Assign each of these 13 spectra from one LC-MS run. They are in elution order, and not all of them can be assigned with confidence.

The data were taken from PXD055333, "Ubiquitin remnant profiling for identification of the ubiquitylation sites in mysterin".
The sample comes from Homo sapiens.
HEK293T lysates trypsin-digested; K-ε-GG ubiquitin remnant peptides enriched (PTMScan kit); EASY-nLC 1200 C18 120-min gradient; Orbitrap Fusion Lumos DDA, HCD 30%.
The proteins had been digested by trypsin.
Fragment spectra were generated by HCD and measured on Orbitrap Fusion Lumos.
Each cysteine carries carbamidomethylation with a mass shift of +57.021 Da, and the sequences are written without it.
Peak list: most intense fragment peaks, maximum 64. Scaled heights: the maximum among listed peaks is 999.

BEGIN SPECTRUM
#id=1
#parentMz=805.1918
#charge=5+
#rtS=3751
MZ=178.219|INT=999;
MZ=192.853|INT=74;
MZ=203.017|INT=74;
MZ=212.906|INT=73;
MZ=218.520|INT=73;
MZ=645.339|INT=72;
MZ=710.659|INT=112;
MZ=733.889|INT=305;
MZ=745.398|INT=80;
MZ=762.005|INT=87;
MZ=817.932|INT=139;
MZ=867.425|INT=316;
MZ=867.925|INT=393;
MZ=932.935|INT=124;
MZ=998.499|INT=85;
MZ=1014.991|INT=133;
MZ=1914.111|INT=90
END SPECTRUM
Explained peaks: y13^2+ at 733.889, y15^2+ +PA at 817.932, b12^2+ at 645.339, b14^2+ +VT at 745.398, b16^2+ +ED at 867.425, b17^2+ +M at 932.935, b16^2+ M+1 at 867.925
Possible identities:
* SRPEAVSHPLNTVTEDMYTN(deam)GSPAPGSPAQVK(gg)GQEVR - low, 60%
* another sequence or form - low, 40%

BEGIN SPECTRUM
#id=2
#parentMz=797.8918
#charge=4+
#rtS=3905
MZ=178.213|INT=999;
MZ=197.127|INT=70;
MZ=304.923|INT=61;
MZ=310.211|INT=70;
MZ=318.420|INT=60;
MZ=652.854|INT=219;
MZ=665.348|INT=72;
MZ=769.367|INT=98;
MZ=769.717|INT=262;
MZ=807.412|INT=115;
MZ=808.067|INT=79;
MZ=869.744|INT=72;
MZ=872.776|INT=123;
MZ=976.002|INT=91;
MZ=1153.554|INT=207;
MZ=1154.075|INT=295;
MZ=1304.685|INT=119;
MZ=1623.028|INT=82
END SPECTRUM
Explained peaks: y13 at 1304.685, y13^2+ at 652.854, y18^2+ at 976.002, y21^2+ +PEE at 1153.554, y21^3+ at 769.367, PVL internal at 310.211, PVLPEE internal at 665.348
Possible identities:
* EGEEQPVLPEETESSK(gg)PGPSAHDLAAQLK as its M+1 isotope - low, 60%
* another sequence or form - low, 40%

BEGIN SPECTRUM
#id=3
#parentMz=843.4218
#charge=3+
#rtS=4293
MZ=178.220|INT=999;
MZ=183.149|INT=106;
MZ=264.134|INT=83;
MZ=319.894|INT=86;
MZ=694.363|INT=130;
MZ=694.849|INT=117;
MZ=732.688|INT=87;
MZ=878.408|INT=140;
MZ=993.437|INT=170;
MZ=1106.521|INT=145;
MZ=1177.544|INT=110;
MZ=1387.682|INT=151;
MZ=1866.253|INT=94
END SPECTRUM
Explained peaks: y8 at 878.408, y9 +D at 993.437, y10 +L at 1106.521, y11 +A at 1177.544, y13 +PL at 1387.682, y13^2+ at 694.363
Possible identities:
* SGNK(gg)SSPPSIAPLALDSADLSEEK as its M+1 isotope - low, 60%
* another sequence or form - low, 40%

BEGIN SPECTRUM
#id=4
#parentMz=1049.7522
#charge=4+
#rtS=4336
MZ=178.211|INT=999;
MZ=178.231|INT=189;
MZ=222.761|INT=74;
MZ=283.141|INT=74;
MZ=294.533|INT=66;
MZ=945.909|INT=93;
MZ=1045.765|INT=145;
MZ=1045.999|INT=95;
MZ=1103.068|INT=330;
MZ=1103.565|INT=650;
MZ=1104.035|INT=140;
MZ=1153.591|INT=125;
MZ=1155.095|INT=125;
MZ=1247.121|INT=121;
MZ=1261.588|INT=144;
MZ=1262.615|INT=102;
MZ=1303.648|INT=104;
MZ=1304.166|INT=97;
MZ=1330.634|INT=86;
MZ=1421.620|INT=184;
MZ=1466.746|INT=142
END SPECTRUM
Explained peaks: y19^2+ at 1103.068, y20^2+ +T at 1153.591, y22^2+ +NW at 1303.648, b11 at 1261.588, b12 +C at 1421.620, PAN internal at 283.141, y19^2+ M+1 at 1103.565
Possible identities:
* AFQYVETHGEVCPANWTPDSPTIKPSPAASK(gg)EYFQK as its M+1 isotope - low, 55%
* another sequence or form - low, 45%

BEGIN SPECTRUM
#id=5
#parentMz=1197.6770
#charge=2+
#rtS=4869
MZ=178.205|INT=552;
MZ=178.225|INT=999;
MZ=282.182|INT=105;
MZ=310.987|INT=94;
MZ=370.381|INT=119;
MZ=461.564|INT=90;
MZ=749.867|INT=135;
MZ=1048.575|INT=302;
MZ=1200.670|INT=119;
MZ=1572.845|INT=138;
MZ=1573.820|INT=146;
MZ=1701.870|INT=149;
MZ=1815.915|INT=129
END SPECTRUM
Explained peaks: y11 at 1200.670, y15 at 1572.845, y16 +E at 1701.870, y20^2+ at 1048.575, PLA internal at 282.182
Possible identities:
* ALIPLALEGTDVGQTK(gg)AAQALAK as its M+1 isotope - low, 55%
* ALIPLALEGTDVGQTKAAQALAK(gg) as its M+1 isotope - very low, 5%
* another sequence or form - low, 40%

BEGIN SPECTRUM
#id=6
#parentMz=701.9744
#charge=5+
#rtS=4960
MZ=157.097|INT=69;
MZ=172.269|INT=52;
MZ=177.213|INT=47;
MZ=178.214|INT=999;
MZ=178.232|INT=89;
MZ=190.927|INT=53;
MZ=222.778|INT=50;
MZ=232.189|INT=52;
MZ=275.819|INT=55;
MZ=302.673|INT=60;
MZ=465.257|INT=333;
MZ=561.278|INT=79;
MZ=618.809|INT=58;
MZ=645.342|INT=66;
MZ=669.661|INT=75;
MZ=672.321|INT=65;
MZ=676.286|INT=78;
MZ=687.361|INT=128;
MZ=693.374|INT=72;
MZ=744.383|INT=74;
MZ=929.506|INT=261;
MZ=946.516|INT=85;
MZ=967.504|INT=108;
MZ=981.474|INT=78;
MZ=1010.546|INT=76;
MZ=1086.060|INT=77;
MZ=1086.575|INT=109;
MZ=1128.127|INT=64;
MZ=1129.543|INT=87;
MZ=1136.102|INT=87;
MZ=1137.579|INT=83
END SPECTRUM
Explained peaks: y7 at 929.506, y7^2+ at 465.257, y18^2+ at 1086.060, b2 +GV at 157.097, b7 at 687.361, b11 at 1137.579
Possible identities:
* GVTNMALAHEIVVN(deam)GDFQIKPVELPENSLK(gg)K - low, 50%
* another sequence or form - low, 50%

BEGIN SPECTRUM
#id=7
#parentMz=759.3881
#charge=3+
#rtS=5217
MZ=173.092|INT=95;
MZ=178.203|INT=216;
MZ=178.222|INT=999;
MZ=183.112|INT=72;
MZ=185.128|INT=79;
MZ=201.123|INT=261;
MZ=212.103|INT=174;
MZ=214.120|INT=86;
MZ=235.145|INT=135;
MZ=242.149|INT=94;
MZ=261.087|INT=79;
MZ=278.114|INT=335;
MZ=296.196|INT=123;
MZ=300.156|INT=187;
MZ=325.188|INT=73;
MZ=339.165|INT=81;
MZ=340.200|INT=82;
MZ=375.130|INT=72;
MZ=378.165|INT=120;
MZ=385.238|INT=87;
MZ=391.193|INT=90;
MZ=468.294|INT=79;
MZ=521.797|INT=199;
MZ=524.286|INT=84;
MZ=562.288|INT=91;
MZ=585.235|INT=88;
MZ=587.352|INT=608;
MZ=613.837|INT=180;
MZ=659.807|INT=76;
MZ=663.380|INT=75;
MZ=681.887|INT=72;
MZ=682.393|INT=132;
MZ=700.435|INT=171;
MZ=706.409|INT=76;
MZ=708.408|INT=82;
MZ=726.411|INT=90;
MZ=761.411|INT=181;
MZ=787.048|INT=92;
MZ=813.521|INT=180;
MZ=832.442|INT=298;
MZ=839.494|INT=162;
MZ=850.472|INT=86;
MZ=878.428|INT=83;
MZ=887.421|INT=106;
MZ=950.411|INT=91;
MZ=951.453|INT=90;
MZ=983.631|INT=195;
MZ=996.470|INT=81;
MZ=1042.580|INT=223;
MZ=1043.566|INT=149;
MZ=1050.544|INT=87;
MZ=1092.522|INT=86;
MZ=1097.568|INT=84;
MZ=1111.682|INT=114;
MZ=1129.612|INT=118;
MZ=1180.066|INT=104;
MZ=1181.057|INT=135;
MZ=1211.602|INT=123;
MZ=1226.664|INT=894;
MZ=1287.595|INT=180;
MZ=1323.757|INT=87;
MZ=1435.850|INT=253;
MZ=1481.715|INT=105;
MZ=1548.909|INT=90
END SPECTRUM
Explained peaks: y5 at 761.411, y6 +A at 832.442, y8 +PL at 1042.580, y8^2+ at 521.797, y9 +S at 1129.612, y10 +P at 1226.664, y10^2+ at 613.837, b3 +EVA at 300.156, b4-18 at 339.165, b6-18 at 585.235, a2 at 201.123
Possible identities:
* EVAGMDYLAVPSPLAWSK(gg)AR as its M+1 isotope - fairly high, 90%
Bond coverage: 6 of 19

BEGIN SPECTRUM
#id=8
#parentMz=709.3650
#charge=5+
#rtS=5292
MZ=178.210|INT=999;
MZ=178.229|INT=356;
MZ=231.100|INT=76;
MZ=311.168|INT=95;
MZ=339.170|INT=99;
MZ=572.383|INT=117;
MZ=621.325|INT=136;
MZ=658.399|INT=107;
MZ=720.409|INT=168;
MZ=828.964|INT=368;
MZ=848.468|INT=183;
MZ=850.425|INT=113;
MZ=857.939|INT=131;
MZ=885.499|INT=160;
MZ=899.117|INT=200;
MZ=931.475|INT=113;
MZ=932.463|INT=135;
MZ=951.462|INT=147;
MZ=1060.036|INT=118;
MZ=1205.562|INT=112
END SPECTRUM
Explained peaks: y4 at 658.399, y13^2+ at 857.939, y14^2+ +F at 931.475, y17^2+ +GSL at 1060.036, b6 at 621.325, b6^2+ at 311.168, b7 +V at 720.409, b8 +Q at 848.468
Possible identities:
* IEGHLAVQPTFTEGSLFFLLHGEECAQK(gg)IR as its M+1 isotope - low, 60%
* another sequence or form - low, 40%

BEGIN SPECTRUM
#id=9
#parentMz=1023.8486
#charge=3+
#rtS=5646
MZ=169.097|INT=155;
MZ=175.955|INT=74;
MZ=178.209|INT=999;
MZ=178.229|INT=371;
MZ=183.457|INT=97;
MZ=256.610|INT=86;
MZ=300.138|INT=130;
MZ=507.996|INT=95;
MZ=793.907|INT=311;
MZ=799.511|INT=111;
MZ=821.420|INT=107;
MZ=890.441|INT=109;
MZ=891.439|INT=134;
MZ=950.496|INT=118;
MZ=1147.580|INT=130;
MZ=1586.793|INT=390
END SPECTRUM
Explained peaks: y8 at 891.439, y13 at 1586.793, y13^2+ at 793.907, b2 +PA at 169.097, b3 +M at 300.138, b9 at 890.441
Possible identities:
* PAMAATSFILMTTFPNK(gg)ELADESQTLK - low, 60%
* another sequence or form - low, 40%

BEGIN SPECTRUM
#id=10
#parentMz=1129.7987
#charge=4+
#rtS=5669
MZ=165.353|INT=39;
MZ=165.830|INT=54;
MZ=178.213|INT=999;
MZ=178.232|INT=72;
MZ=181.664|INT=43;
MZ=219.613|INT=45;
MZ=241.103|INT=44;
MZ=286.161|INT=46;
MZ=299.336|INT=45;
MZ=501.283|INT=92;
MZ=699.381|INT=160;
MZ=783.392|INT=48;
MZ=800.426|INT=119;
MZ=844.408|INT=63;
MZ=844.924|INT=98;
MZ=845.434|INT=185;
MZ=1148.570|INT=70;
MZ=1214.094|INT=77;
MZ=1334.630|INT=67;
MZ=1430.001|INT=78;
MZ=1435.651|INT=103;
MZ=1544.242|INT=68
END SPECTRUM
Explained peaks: y4 at 501.283, y6 +PT at 699.381, y7 +T at 800.426, b15^2+ at 845.434, b21^2+ at 1148.570, b22^2+ +M at 1214.094, b28^2+ at 1544.242, y7-17 at 783.392
Possible identities:
* LK(gg)GLGCQTLGPHN(deam)PTPPPSLDMFAEELAEEELETPTPTQR - low, 40%
* LK(gg)GLGCQ(deam)TLGPHNPTPPPSLDMFAEELAEEELETPTPTQR - very low, 10%
* LK(gg)GLGCQTLGPHNPTPPPSLDMFAEELAEEELETPTPTQR as its M+1 isotope - very low, 10%
* another sequence or form - low, 40%

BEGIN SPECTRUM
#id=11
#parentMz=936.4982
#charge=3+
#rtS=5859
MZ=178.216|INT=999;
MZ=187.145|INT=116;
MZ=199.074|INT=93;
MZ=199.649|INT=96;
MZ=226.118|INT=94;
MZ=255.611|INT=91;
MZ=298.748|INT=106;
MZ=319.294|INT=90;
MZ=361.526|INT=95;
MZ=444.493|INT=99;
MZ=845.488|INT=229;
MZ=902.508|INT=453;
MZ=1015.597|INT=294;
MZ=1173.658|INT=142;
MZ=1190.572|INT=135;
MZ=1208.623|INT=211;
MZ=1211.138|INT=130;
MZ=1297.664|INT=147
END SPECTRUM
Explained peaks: y8 at 845.488, y9 +G at 902.508, y10 +L at 1015.597, y12 +SA at 1173.658, a2 at 187.145, GPA internal at 226.118
Possible identities:
* TLPQMFTK(gg)TLETQSALGPALQAAFK as its M+1 isotope - low, 60%
* another sequence or form - low, 40%

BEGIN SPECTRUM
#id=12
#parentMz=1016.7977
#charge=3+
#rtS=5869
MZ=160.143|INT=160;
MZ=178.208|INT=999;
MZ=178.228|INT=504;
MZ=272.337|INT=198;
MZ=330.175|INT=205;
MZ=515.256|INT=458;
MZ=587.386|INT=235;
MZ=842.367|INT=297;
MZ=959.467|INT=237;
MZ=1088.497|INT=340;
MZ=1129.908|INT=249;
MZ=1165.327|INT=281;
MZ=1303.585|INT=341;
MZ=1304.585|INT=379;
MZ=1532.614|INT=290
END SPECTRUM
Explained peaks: y4 at 515.256, y8 at 1088.497, y10 +SQ at 1303.585, y10 M+1 at 1304.585
Possible identities:
* PSASCDTLLDDIEDIVSQEDSK(gg)PQDR as its M+1 isotope - low, 60%
* another sequence or form - low, 40%

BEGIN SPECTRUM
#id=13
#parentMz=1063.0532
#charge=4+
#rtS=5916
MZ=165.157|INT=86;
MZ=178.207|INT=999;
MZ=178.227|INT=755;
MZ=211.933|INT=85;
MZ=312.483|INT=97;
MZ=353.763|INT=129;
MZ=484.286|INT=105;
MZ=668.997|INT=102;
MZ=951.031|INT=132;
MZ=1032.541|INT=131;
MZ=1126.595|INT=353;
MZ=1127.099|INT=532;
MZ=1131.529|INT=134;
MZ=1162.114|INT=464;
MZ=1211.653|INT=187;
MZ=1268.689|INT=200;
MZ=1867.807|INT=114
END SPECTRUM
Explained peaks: y17^2+ at 951.031, y20^2+ +GMY at 1126.595, y21^2+ +A at 1162.114, y22^2+ +V at 1211.653, VK(gg)AA internal at 484.286, y20^2+ M+1 at 1127.099
Possible identities:
* DVNTNSENWAVVK(gg)AALVAGMYPNLVHVDRENLVLTGPK as its M+1 isotope - low, 55%
* another sequence or form - low, 45%